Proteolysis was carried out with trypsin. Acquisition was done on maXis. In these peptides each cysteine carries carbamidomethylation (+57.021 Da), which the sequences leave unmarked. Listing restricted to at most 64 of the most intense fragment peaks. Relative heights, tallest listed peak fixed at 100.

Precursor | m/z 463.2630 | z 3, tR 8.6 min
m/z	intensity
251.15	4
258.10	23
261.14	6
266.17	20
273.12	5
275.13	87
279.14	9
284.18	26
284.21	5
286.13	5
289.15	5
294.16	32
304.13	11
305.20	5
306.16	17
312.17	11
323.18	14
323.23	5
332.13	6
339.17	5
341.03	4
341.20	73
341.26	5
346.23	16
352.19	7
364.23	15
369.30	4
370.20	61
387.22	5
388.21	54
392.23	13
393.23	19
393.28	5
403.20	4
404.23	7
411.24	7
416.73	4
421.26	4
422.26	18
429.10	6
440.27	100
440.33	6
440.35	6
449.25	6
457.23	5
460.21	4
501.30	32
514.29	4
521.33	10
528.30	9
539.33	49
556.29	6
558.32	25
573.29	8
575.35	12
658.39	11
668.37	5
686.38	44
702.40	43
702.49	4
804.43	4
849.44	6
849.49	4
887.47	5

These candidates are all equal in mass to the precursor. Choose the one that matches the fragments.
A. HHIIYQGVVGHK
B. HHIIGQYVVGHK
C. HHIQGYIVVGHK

B fits best. For the b and y ions, the match counts are 10 for A, 12 for B and 8 for C.

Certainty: near certain
Labelled peaks: 440.27 [y4]; 275.13 [b2]; 341.20 [y3]; 370.20 [b3-H2O]; 388.21 [b3]; 539.33 [y5]; 686.38 [b6]; 702.40 [y6]; 294.16 [VGH internal]; 501.30 [b4]; 284.18 [y2]; 558.32 [b5]; 266.17 [y2-H2O]; 393.23 [VVGH internal]; 422.26 [y4-H2O]; 658.39 [a6]; 849.44 [b7]; 668.37 [b6-H2O]; 421.26 [HIIG internal]; 251.15 [b4^2]